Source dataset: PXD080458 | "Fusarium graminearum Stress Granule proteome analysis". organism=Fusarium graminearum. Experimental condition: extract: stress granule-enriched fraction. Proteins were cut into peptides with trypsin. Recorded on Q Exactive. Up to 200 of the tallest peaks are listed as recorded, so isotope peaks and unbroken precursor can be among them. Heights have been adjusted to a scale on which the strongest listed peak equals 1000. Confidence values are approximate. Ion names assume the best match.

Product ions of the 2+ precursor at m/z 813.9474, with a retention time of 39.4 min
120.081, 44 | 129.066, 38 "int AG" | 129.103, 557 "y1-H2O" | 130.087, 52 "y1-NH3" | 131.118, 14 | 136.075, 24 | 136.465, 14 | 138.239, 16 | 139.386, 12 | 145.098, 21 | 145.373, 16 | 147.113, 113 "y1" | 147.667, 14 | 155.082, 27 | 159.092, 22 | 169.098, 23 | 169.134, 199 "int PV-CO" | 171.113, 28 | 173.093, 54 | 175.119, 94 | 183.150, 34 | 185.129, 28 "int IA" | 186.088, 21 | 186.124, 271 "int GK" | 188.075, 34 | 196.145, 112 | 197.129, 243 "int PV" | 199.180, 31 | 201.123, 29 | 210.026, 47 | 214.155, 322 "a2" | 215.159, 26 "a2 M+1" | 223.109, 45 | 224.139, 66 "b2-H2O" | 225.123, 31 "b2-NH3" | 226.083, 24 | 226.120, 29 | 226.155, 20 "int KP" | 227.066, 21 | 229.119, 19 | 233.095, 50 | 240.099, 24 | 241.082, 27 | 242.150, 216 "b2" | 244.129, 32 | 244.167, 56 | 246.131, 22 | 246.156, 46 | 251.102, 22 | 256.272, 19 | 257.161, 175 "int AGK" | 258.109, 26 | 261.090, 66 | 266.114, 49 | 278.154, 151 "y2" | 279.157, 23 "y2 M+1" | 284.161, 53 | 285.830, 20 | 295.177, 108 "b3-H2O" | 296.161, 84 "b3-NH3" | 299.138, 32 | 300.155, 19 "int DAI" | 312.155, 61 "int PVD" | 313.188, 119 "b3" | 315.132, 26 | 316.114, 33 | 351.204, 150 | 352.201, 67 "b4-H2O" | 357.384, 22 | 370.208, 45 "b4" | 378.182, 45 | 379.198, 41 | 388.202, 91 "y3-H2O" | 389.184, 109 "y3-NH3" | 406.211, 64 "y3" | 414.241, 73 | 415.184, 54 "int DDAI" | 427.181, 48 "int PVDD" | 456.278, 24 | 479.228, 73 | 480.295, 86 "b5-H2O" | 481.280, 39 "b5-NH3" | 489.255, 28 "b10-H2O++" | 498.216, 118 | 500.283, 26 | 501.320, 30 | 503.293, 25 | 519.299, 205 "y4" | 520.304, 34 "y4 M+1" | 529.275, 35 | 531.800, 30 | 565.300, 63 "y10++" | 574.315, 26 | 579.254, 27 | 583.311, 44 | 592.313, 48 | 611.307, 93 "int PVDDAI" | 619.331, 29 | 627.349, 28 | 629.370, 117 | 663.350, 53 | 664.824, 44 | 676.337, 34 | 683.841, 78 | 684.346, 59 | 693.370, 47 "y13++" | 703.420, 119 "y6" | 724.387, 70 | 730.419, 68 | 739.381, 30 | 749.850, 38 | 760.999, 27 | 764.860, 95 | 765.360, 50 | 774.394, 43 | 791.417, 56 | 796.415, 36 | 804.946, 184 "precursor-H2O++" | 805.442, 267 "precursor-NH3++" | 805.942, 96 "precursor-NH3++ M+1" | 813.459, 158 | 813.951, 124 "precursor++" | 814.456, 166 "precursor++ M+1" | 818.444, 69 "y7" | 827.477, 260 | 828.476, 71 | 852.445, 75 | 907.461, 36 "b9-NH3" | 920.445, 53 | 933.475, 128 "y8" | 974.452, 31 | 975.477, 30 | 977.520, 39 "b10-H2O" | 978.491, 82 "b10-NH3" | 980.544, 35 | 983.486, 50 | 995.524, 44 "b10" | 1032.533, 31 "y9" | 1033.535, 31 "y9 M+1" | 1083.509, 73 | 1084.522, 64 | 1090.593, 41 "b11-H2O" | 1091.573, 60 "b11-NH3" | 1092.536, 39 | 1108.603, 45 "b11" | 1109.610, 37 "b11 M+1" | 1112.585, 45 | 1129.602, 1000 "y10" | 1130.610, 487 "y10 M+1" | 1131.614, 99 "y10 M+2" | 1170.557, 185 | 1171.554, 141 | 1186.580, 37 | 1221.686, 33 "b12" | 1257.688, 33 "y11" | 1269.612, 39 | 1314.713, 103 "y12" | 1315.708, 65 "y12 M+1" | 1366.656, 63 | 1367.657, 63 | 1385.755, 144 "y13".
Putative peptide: QIAGKPVDDAILQMK, high, 99%
Modifications: none; Precursor error: -0.5 ppm; Matched intensity: 61%; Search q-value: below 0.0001; From protein: Mitochondrial large ribosomal subunit (FUG_LOCUS179145, A0A2H3GLV3); Position in protein: 182-196; Observed mass: 1625.880 Da; Residues whose order the peaks leave open: Q1-I2